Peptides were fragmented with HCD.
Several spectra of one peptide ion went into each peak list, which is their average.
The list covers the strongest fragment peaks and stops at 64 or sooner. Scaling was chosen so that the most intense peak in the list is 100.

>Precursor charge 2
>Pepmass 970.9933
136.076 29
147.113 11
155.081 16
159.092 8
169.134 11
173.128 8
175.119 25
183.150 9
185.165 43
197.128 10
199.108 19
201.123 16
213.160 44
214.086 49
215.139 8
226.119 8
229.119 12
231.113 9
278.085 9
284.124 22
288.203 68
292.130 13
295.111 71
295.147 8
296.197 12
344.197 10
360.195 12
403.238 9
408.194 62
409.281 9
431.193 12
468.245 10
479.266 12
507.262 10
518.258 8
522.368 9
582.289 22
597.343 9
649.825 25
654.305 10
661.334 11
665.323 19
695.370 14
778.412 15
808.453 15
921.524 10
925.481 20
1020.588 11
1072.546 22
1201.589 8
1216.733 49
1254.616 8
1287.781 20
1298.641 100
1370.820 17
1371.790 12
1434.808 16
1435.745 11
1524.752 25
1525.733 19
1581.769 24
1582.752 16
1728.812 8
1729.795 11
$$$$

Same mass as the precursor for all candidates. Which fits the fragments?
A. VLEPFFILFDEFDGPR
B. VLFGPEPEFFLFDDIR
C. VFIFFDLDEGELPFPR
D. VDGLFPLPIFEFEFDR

B, VLFGPEPEFFLFDDIR.

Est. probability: 99%
Peaks accounted for: y1 = 175.119; y2 = 288.203; y4 = 518.258; y5 = 665.323; y6 = 778.412; y7 = 925.481; y8 = 1072.546; y9 = 1201.589; y10 = 1298.641; y10(2+) = 649.825; y12 = 1524.752; y13 = 1581.769; y14 = 1728.812; b2 = 213.160; a2 = 185.165; internal-GPE = 284.124; internal-FGPE = 431.193; y12 M+1 = 1525.733; y13 M+1 = 1582.752; y14 M+1 = 1729.795